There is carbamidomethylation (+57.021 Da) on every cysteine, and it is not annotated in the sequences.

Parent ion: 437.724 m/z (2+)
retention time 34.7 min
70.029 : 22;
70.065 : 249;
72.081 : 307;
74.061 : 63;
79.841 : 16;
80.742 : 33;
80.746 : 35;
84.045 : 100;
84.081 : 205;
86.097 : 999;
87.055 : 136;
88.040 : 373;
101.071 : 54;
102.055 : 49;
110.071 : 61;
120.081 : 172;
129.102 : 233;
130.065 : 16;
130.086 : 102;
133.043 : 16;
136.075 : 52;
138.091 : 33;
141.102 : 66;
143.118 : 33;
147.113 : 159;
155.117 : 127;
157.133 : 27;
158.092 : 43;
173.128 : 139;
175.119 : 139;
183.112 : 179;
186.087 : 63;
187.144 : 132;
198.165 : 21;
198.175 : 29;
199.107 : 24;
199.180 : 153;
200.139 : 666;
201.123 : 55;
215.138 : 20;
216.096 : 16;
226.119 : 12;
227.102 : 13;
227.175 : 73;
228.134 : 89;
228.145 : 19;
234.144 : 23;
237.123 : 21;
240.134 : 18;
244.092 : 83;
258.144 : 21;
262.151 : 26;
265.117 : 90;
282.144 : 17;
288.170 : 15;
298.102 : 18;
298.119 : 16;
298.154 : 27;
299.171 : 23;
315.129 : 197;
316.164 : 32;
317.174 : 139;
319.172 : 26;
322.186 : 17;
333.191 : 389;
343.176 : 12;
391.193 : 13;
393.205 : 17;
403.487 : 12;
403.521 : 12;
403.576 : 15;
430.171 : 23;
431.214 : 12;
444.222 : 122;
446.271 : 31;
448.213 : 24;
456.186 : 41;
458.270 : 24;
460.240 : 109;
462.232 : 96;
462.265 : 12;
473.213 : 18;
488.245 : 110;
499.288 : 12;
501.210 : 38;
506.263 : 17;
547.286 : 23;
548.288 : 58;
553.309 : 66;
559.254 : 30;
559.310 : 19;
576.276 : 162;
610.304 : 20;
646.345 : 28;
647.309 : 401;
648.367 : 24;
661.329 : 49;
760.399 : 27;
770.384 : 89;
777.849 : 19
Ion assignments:
- y(1), 147.113
- y(2), 333.191
- y(3), 462.232
- y(4), 576.276
- y(5), 647.309
- y(6), 760.399
- b(2), 228.134
- b(3), 299.171
- y(1)-H2O, 129.102
- y(1)-NH3, 130.086
- y(2)-NH3, 316.164
- y(3)-H2O, 444.222
- y(4)-NH3, 559.254
- b(3)-NH3, 282.144
- a(1), 87.055
- a(2), 200.139
- int AN-CO, 158.092
- int AN, 186.087
- int NE-CO, 216.096
- int NE, 244.092
- int ANE, 315.129
- int NEW, 430.171
- int ANEW, 501.210
- immonium E-H2O, 84.045
- immonium K-NH3, 84.081
- immonium L/I, 86.097
- immonium E, 102.055
Possible sequences:
1) NLANEWK (secure)
Modifications: none | Formula: C39H59N11O12 | Calculated monoisotopic mass: 873.4345 Da | Explained intensity: 52% | Backbone bonds with an ion: 6 of 6 | Organism: Schistosoma mansoni | Neutral mass: 873.433 Da | Residues whose order the peaks leave open: none

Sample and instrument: The specimen is from Schistosoma mansoni. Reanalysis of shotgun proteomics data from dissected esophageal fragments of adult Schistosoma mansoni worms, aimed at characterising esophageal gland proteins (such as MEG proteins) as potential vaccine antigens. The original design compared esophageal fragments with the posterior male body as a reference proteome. Sample conditions: material: esophageal fragment of adult worm; time: adult, 45 days after mouse infection. The proteins were cleaved with trypsin. The spectra were recorded on Q Exactive HF.